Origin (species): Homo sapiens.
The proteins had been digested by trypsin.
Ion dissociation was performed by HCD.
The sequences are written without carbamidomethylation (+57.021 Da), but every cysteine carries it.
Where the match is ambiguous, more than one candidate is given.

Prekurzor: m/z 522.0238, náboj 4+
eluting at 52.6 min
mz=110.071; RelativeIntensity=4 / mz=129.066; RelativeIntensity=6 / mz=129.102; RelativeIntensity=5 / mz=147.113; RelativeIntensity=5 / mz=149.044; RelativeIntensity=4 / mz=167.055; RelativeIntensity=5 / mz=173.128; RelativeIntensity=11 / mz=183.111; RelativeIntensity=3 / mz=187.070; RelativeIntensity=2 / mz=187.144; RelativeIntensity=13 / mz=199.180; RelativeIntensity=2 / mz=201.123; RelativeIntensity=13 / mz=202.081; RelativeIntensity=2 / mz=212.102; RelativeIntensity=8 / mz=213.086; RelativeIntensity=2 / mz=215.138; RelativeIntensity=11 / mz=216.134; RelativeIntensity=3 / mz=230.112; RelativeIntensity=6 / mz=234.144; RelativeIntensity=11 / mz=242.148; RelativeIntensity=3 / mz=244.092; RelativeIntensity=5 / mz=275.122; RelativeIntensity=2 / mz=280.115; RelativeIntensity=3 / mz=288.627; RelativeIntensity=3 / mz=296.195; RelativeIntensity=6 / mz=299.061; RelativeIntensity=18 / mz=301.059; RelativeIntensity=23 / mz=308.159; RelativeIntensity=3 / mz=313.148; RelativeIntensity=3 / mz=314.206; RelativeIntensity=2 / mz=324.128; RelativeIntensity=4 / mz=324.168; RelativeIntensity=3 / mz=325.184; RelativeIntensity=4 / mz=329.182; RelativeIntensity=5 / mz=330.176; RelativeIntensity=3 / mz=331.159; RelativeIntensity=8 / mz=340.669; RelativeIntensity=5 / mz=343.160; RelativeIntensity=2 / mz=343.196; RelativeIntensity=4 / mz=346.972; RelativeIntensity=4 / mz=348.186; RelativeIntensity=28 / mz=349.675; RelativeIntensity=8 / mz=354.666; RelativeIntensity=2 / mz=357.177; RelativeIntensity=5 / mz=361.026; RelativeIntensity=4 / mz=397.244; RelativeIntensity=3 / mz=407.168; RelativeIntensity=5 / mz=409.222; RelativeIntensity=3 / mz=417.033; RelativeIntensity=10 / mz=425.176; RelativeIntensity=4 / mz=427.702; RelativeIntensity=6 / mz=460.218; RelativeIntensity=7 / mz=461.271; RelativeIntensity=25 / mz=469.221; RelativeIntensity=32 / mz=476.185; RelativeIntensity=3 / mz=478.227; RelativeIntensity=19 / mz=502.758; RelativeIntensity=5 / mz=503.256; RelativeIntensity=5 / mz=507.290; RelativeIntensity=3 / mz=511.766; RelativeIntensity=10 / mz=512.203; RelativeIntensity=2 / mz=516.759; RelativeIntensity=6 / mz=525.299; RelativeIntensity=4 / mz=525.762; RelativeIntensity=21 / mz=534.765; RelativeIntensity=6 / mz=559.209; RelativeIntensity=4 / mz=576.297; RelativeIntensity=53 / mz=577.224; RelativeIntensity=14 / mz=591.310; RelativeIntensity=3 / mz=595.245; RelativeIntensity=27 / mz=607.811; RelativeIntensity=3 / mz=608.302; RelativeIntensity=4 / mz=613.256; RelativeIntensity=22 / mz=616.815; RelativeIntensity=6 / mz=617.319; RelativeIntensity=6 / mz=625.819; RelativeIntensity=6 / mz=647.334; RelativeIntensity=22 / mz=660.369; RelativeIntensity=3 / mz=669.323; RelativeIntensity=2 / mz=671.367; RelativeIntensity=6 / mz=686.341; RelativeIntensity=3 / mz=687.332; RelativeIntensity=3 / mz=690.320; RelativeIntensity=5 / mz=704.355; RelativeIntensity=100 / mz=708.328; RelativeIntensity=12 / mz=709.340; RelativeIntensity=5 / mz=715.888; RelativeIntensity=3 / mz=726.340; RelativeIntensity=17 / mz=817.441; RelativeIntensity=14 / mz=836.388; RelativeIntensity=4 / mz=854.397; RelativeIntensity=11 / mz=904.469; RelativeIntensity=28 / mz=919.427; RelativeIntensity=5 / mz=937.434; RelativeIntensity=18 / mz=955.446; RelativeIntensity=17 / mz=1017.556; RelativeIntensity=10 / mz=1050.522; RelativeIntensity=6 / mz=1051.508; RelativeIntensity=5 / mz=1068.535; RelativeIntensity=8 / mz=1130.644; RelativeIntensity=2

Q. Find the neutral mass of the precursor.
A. It comes to 2084.066 Da, via (m/z − 1.00728) × 4.

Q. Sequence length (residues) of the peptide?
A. A total of 20 residues.

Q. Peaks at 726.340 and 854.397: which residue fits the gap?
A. The spacing of 128.057 matches glutamine (Q), whose residue mass is 128.059.

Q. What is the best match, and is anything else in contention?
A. {"EGHTSTIQTLLSLGADINSK": "very strong, 99%"}

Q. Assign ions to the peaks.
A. y1 at 147.113, y2 at 234.144, y3 at 348.186, y4 at 461.271, y5 at 576.297, y6 at 647.334, y6^2 at 324.168, y7 at 704.355, y8 at 817.441, y8^2 at 409.222, y9 at 904.469, y10 at 1017.556, y11 at 1130.644, b2 at 187.070, b3 at 324.128, b4 at 425.176, b5 at 512.203, b6 at 613.256, b7 at 726.340, b8 at 854.397, b8^2 at 427.702, b9 at 955.446, b9^2 at 478.227, b10 at 1068.535, b10^2 at 534.765, b11^2 at 591.310, y1-18 at 129.102, y2-18 at 216.134, y3-18 at 330.176, y3-17 at 331.159, y7-18 at 686.341, y7-17 at 687.332, y13-18^2 at 671.367, b4-18 at 407.168, b6-18 at 595.245, b7-18 at 708.328, b7-18^2 at 354.666, b8-18 at 836.388, b9-18 at 937.434, b9-18^2 at 469.221, b10-18 at 1050.522, b10-17 at 1051.508, b10-18^2 at 525.762, b12-18^2 at 625.819, internal-GA at 129.066, internal-LS-28 at 173.128, internal-LS-18 at 183.111, internal-TI-28 at 187.144, internal-LS at 201.123, internal-NS at 202.081, internal-QT-18 at 212.102, internal-TI at 215.138, internal-QT at 230.112, internal-IQ at 242.148, internal-GAD at 244.092, internal-LLS-18 at 296.195, internal-LLS at 314.206, internal-TIQ-18 at 325.184, internal-SLGA at 329.182, internal-DIN at 343.160, internal-TIQ at 343.196, internal-LGAD at 357.177, immonium H at 110.071

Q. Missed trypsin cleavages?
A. None were missed.

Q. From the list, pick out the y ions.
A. y1, y2, y3, y4, y5, y6, y7, y8, y9, y10 and y11.

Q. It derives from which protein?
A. Ankyrin repeat domain-containing protein 16 (ANKRD16, Q6P6B7), residues 284 to 303.